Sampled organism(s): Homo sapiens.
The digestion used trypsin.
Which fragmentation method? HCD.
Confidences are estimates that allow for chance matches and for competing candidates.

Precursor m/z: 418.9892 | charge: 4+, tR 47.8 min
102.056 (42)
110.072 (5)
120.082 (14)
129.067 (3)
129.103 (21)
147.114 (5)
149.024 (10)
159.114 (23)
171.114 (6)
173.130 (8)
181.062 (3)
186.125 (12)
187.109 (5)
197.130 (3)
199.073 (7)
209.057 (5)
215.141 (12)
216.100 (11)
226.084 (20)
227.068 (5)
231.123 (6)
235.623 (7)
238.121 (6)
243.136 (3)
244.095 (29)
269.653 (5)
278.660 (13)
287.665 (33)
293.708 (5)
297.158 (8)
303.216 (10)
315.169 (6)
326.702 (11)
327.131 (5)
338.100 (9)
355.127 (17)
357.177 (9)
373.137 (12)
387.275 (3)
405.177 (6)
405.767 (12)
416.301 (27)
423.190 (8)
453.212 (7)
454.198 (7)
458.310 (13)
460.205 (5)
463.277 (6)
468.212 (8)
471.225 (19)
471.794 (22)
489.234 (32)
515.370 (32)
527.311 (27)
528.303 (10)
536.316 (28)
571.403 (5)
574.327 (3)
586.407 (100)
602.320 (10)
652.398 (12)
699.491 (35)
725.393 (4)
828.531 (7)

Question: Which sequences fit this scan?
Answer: GKESSIENEIAVLRK
Estimated probability: 0.99

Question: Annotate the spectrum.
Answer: 147.114 (y1) | 303.216 (y2) | 416.301 (y3) | 515.370 (y4) | 586.407 (y5) | 293.708 (y5++) | 699.491 (y6) | 828.531 (y7) | 471.794 (y8++) | 536.316 (y9++) | 186.125 (b2) | 315.169 (b3) | 489.234 (b5) | 602.320 (b6) | 129.103 (y1-H2O) | 405.767 (y7-H2O++) | 463.277 (y8-NH3++) | 527.311 (y9-H2O++) | 297.158 (b3-H2O) | 471.225 (b5-H2O) | 357.177 (b7-H2O++) | 574.327 (a6) | 171.114 (internal AV) | 215.141 (internal IE-CO) | 216.100 (internal EN-CO) | 226.084 (internal EN-H2O) | 243.136 (internal IE) | 244.095 (internal EN) | 355.127 (internal ENE-H2O) | 373.137 (internal ENE) | 102.056 (imm E)